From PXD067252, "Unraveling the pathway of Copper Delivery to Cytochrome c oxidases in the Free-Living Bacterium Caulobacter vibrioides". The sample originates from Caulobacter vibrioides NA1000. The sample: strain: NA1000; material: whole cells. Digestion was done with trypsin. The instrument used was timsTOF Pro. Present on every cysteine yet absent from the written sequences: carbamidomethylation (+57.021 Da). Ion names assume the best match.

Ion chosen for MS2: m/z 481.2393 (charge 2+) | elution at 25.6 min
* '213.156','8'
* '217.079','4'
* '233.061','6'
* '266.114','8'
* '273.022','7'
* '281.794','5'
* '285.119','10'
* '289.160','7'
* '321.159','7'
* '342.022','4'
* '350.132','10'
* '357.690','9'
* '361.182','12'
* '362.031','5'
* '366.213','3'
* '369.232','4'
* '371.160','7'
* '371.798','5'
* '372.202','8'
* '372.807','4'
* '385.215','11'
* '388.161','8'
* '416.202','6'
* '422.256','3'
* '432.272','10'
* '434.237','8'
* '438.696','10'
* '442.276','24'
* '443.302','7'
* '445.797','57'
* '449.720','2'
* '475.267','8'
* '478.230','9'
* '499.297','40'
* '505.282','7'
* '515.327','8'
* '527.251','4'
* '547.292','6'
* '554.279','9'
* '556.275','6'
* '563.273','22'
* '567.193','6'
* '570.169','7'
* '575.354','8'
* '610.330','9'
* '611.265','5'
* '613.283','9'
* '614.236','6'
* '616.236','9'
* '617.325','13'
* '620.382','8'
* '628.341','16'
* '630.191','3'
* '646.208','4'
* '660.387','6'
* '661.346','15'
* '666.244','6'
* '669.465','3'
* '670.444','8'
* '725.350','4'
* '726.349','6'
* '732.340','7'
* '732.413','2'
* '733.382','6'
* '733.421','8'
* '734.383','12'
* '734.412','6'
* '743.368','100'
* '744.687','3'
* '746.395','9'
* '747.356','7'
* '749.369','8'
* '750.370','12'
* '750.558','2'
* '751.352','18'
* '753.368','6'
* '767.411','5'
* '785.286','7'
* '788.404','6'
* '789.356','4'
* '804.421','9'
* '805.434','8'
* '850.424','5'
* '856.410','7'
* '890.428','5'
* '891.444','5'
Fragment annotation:
743.368 y7
499.297 y5
442.276 y4
628.341 y6
610.330 y6-H2O
890.428 y8
725.350 y7-H2O
Possible peptides: {"AFDEGPIGR": "confident"}
Elemental formula: C42H64N12O14
Bond coverage: 5 of 8
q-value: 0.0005
From protein: Enantioselective peptide amidase (CCNA_02558, A0A0H3C9E2)
Residues: 339-347
Species: Caulobacter vibrioides
Residues the ladder does not order: P6-R9